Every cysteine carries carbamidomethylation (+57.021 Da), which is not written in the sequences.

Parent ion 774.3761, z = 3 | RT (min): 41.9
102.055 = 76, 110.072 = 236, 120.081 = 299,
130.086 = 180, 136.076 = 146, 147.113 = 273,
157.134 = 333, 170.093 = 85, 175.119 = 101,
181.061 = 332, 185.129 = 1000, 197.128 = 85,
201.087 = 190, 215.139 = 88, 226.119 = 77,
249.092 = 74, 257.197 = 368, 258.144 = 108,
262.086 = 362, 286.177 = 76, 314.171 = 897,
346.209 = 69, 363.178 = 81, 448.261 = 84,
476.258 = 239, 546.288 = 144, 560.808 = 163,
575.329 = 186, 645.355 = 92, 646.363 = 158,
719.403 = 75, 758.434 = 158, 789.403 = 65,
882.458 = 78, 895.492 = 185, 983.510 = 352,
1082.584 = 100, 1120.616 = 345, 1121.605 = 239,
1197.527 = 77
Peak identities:
| m/z | ion |
|---|---|
| 102.055 | immonium E |
| 120.081 | immonium F |
| 136.076 | immonium Y |
| 175.119 | y1 |
| 262.086 | b2 |
| 719.403 | y6 |
| 882.458 | y7 |
| 983.510 | y8 |
| 1082.584 | y9 |
Best hit: NM(+15.99)IAATNDTSGFVTYSSELKR (90%)
Modifications: oxidation on M2 | Formula: C98H157N27O36S | Mass error: +2.6 ppm | Matched intensity: 19% | Bond coverage: 6 of 20 | Observed mass: 2320.106 Da | Residues the ladder does not order: N1-M2, I3-F12, S16-K20
Probable co-eluting peptide: LAEIPQHLVAEAQK (2+, m/z 773.93): y1 147.113, b2 185.129, b3 314.171, y3 346.209, y5 546.288, y6 645.355, y8 895.492, y10 1120.616

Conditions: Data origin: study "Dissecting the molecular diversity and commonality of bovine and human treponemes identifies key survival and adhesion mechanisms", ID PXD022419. The sample: organism: Treponema pedis; material: cell pellet. Proteins were subjected to digestion with trypsin. Measured on Q Exactive.